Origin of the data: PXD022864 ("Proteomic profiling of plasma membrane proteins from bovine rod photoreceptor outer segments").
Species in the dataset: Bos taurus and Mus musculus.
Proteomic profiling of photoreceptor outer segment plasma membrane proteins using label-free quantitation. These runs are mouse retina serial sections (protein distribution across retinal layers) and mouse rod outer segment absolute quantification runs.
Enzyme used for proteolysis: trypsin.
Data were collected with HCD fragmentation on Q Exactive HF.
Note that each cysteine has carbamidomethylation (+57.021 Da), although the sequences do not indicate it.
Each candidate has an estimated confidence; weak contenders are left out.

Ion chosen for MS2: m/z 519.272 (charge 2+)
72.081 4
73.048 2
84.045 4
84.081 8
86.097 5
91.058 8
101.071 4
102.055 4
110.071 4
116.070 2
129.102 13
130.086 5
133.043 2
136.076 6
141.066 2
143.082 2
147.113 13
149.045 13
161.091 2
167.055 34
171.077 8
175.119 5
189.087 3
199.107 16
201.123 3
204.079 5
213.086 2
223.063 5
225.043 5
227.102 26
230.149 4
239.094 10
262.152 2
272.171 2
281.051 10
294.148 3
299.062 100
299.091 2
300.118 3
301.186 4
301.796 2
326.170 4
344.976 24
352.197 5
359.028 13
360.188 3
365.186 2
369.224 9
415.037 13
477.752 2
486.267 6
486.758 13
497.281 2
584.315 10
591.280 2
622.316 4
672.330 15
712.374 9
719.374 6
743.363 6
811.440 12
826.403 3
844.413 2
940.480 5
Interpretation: PEVQSQPPR
How sure: 0.99
Alternatives: none in contention
Calculated monoisotopic mass: 1036.5302 Da
Bond coverage: 8 of 8
Observed mass: 1036.529 Da
Order not shown by the fragments: none
Labelled peaks:
72.081 4 V immonium
73.048 2 ?
84.045 4 E-H2O immonium
84.081 8 ?
86.097 5 ?
91.058 8 ?
101.071 4 Q immonium
102.055 4 E immonium
110.071 4 ?
116.070 2 ?
129.102 13 ?
130.086 5 ?
133.043 2 ?
136.076 6 ?
141.066 2 ?
143.082 2 ?
147.113 13 ?
149.045 13 ?
161.091 2 ?
167.055 34 ?
171.077 8 ?
175.119 5 y1
189.087 3 ?
199.107 16 a2
201.123 3 ?
204.079 5 ?
213.086 2 ?
223.063 5 ?
225.043 5 ?
227.102 26 b2
230.149 4 ?
239.094 10 ?
262.152 2 ?
272.171 2 y2
281.051 10 ?
294.148 3 ?
299.062 100 ?
299.091 2 ?
300.118 3 ?
301.186 4 ?
301.796 2 ?
326.170 4 b3
344.976 24 ?
352.197 5 y3-NH3
359.028 13 ?
360.188 3 ?
365.186 2 ?
369.224 9 y3
415.037 13 ?
477.752 2 ?
486.267 6 ?
486.758 13 ?
497.281 2 y4
584.315 10 y5
591.280 2 ?
622.316 4 ?
672.330 15 ?
712.374 9 y6
719.374 6 ?
743.363 6 ?
811.440 12 y7
826.403 3 ?
844.413 2 ?
940.480 5 y8